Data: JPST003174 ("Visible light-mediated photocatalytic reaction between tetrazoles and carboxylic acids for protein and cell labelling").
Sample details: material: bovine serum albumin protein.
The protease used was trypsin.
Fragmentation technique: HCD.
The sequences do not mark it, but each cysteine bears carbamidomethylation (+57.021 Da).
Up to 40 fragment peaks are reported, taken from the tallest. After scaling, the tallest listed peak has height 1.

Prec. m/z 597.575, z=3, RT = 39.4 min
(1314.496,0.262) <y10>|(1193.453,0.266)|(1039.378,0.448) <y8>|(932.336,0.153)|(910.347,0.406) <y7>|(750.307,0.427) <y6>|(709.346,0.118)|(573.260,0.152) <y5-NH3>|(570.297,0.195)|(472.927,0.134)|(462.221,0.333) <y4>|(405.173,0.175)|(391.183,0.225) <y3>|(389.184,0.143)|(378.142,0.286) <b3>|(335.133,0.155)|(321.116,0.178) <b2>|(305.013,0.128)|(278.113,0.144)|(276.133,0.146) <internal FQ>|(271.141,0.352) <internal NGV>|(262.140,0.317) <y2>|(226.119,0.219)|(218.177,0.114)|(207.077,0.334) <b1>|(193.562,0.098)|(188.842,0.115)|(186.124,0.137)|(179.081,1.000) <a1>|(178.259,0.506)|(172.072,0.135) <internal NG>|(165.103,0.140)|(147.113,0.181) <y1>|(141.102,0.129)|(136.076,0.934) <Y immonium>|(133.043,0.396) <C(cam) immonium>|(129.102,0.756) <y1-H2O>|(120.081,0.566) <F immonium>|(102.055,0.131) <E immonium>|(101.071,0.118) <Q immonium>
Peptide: [Carbamyl]-YNGVFQECCQAEDK
Match probability: 80%
Runners-up: nothing close